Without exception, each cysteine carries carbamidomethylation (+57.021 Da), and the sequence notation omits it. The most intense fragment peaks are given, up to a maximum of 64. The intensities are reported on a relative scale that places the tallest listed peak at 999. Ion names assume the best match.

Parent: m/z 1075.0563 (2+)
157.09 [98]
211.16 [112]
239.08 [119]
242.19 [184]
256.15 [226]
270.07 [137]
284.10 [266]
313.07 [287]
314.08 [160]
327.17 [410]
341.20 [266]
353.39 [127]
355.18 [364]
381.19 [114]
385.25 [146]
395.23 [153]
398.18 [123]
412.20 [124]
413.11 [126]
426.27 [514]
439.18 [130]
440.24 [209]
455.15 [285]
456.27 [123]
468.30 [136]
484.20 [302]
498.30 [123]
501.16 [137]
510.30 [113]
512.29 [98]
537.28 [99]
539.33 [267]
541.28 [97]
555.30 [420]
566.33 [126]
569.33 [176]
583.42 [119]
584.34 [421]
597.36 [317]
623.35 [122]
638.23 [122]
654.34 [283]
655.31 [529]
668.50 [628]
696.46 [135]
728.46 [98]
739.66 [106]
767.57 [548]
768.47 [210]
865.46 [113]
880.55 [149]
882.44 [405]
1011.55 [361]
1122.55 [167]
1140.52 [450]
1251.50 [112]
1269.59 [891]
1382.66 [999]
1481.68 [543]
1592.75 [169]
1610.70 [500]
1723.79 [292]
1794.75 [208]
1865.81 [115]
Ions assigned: 256.15 [a3+] | 270.07 [y2+] | 284.10 [b3+] | 327.17 [a4+] | 341.20 [y3+] | 355.18 [b4+] | 398.18 [a5+] | 426.27 [b5+] | 455.15 [y4+] | 539.33 [b6+] | 566.33 [y5-H2O+] | 584.34 [y5+] | 638.23 [y6-NH3+] | 655.31 [y6+] | 668.50 [b7+] | 767.57 [b8+] | 865.46 [y8-NH3+] | 880.55 [b9+] | 882.44 [y8+] | 1011.55 [y9+] | 1122.55 [y10-H2O+] | 1140.52 [y10+] | 1251.50 [y11-H2O+] | 1269.59 [y11+] | 1382.66 [y12+] | 1481.68 [y13+] | 1592.75 [y14-H2O+] | 1610.70 [y14+] | 1723.79 [y15+] | 1794.75 [y16+] | 1865.81 [y17+]
Rank 1: VAIAALEVLEEENLAENADK(+8.01) (prob. 99%)
Formula: C86[13C]6H153N21[15N]2O35
Monoisotopic mass: 2148.1041 Da
Precursor mass error: -2.8 ppm
Matched intensity: 67%
Bonds covered: 15 of 19
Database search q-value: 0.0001
Protein match: Ornithine aminotransferase, mitochondrial (OAT, P04181)
Residues: 332-351
Neutral mass: 2148.098 Da

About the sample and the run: Organism: Homo sapiens. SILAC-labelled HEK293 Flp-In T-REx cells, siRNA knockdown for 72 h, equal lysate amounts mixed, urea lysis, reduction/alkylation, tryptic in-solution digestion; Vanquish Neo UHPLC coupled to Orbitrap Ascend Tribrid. Cleaved with trypsin. MS2 spectra: HCD, acquired on Orbitrap Ascend. Fragments were measured at unit resolution, so match them within 0.5 m/z.